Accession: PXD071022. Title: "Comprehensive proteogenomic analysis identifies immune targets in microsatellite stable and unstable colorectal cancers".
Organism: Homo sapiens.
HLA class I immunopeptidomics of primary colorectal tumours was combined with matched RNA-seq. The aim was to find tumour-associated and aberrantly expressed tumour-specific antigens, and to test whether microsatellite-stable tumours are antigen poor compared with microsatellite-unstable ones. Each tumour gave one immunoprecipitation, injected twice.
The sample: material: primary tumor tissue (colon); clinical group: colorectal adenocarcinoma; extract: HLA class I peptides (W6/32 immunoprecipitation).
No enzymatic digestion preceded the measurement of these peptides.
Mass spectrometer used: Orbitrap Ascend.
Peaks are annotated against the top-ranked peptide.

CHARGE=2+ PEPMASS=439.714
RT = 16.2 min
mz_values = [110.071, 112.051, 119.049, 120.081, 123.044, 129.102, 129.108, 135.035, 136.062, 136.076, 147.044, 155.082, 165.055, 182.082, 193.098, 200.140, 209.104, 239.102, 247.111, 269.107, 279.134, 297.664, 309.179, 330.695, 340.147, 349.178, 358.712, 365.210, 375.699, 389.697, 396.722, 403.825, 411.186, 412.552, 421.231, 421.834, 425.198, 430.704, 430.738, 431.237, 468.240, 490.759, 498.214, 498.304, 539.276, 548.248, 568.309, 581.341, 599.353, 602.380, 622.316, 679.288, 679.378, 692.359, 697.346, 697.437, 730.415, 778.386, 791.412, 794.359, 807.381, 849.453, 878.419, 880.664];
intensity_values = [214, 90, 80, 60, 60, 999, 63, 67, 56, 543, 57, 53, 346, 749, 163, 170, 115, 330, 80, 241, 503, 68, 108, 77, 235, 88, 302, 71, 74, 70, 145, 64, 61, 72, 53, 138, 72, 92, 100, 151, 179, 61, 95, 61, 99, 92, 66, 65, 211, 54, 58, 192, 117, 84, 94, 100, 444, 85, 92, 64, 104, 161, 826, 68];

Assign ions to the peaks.
- y1, 182.082
- y2, 239.102
- y3, 340.147
- y4, 411.186
- y5, 548.248
- y6, 679.288
- y7, 807.381
- b2, 200.140
- b4, 468.240
- b5, 539.276
- b7, 697.346
- b7²⁺, 349.178
- b6-H2O, 622.316
- prec-H2O²⁺, 430.704
- prec, 878.419
- immonium H, 110.071
- immonium Y, 136.076

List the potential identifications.
1. AKMHATGY, probability 99%